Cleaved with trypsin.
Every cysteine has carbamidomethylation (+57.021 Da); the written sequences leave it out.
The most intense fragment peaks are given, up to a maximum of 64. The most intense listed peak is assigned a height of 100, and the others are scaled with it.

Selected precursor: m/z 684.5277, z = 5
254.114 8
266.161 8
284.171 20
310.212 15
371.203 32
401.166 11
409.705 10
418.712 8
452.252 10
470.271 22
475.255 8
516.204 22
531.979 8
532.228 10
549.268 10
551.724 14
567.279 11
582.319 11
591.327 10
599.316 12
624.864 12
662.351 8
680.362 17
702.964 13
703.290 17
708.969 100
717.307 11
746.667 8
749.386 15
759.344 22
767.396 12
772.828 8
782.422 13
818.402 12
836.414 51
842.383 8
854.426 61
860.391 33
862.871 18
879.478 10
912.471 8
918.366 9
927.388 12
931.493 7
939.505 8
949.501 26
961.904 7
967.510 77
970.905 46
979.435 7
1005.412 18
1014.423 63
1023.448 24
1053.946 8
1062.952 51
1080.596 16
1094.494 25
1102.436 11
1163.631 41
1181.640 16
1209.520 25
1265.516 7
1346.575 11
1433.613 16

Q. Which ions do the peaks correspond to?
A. 284.171 is y2 +HK; 371.203 is y3 +S; 470.271 is y4 +V; 599.316 is y5 +E; 759.344 is y6 +C; 860.391 is y7 +T; 1023.448 is y8 +Y; 1094.494 is y9 +A; 1209.520 is y10 +D; 1346.575 is y11 +H; 1433.613 is y12 +S; 717.307 is y12^2+; 862.871 is y14^2+ +YQ; 927.388 is y15^2+ +E; 970.905 is y16^2+ +S; 1014.423 is y17^2+ +S; 1062.952 is y18^2+ +P; 708.969 is y18^3+; 746.667 is y19^3+ +L; 567.279 is b5; 680.362 is b6 +L; 767.396 is b7 +S; 854.426 is b8 +S; 967.510 is b9 +I; 1080.596 is b10 +L; 1181.640 is b11 +T; 591.327 is b11^2+; 266.161 is y2-H2O; 842.383 is y7-H2O; 772.828 is y13-NH3^2+; 961.904 is y16-H2O^2+; 1005.412 is y17-H2O^2+; 1053.946 is y18-H2O^2+; 549.268 is b5-H2O; 662.351 is b6-H2O; 749.386 is b7-H2O; 836.414 is b8-H2O; 418.712 is b8-H2O^2+; 949.501 is b9-H2O; 475.255 is b9-H2O^2+; 1163.631 is b11-H2O; 582.319 is b11-H2O^2+; 401.166 is int PSSE

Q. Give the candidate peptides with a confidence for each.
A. {"KSTYSLSSILTLPSSEYQSHDAYTCEVSHK": "99%"}

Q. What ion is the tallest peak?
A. Ion y18^3+ is the peak at m/z 708.969: the last 18 residues (PSSEYQSHDAYTCEVSHK), charge 3+.

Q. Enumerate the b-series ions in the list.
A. b5, b6, b7, b8, b9, b10 and b11.

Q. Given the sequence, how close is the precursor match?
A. Error -0.4 ppm vs. calculated m/z 684.5280.